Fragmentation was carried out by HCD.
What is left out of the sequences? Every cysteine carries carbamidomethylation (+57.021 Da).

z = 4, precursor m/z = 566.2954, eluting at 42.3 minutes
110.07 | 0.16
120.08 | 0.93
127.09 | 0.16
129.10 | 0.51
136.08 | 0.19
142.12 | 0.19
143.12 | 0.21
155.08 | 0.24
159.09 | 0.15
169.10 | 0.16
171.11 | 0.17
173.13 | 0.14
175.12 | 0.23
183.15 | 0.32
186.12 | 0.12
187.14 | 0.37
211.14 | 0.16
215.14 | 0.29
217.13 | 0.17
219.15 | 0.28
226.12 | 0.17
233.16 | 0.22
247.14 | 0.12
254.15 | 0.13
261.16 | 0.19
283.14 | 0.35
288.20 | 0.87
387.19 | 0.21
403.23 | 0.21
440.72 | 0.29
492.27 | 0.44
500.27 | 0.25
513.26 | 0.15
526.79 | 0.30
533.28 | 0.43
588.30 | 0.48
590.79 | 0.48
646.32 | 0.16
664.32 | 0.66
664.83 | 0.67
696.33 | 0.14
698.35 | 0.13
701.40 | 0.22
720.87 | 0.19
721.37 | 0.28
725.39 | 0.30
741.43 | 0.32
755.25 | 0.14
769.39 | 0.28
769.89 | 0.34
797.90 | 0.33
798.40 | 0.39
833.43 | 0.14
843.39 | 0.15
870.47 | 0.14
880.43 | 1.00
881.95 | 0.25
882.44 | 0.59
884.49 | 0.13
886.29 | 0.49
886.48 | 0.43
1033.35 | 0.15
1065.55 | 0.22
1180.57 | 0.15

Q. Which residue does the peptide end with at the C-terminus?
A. Aspartate [D].

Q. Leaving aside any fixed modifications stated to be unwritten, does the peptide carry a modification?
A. Yes; deamidation on N12.

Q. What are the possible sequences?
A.
1. ITGLDPAGPLFN[+0.9840]GKPHQDRLD (prob. 0.99)

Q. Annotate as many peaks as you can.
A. [(110.07, "immonium H"), (120.08, "immonium F"), (127.09, "int(GP-CO)"), (143.12, "int(GL-CO)"), (155.08, "int(GP)"), (169.10, "int(PA)"), (171.11, "int(GL)"), (183.15, "int(PL-CO)"), (186.12, "int(GK)"), (187.14, "a2"), (211.14, "int(PL)"), (215.14, "b2"), (226.12, "int(PAG)"), (233.16, "int(LF-CO)"), (254.15, "b3-H2O"), (261.16, "int(LF)"), (387.19, "int(TGLD)"), (403.23, "y3"), (440.72, "y7(2+)"), (500.27, "b5"), (513.26, "y13(3+)"), (533.28, "y9(2+)"), (588.30, "y16(3+)"), (590.79, "y10(2+)"), (646.32, "y5"), (664.32, "y11(2+)"), (664.83, "y11(2+) iso1"), (720.87, "y12(2+)"), (721.37, "y12(2+) iso1"), (725.39, "b8"), (769.39, "y13(2+)"), (769.89, "y13(2+) iso1"), (797.90, "y14(2+)"), (798.40, "y14(2+) iso1"), (833.43, "y15(2+)"), (880.43, "y7"), (881.95, "y16(2+)"), (1065.55, "y9"), (1180.57, "y10")]

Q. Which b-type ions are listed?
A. b2, b5 and b8.

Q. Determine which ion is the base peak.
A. The signal at m/z 880.43 corresponds to y7, namely the last 7 residues (PHQDRLD), charge 1+.